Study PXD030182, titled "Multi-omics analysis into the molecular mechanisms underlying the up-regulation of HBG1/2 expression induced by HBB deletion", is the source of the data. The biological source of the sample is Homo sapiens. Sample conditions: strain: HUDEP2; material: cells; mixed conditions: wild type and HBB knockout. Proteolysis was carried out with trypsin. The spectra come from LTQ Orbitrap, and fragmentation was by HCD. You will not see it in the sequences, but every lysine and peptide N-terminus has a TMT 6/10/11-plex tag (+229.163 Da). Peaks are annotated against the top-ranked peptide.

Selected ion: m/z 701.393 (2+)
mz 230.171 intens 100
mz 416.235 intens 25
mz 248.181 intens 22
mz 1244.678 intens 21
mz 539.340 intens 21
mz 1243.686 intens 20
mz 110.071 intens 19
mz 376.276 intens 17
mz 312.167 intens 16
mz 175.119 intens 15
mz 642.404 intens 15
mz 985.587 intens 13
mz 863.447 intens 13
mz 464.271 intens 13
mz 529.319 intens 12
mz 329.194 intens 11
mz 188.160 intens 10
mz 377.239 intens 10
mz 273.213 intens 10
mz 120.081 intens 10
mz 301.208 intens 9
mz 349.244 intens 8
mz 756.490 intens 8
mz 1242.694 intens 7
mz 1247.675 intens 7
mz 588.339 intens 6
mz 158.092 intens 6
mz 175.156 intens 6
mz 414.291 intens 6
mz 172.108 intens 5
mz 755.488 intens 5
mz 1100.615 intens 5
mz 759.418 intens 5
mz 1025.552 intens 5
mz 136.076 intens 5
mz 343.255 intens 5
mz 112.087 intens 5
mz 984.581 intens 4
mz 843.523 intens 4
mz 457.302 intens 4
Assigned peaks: 376.276 [y1+ +K], 539.340 [y2+ +Y], 1025.552 [y7+], 377.239 [b1+ +F], 464.271 [b2+ +S], 863.447 [b6+], 349.244 [a1+], 120.081 [imm(F)], 136.076 [imm(Y)], 230.171 [intact tag]
Peptide: FSLNGDYK (0.99)
Modified residues: only the fixed ones
Elemental formula: C59[13C]8H102N12[15N]2O18
Matched intensity: 40%
Bond coverage: 4 of 7
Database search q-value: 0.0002
Precursor neutral mass: 1400.771 Da
Order not shown by the fragments: L3-D6
Probably co-isolated: ADLLLSTQPGR, charge 2, m/z 700.41; its peaks: 175.119 [y1+], 329.194 [y3+], 416.235 [b2+], 529.319 [b3+], 642.404 [b4+], 755.488 [b5+], 984.581 [y9+]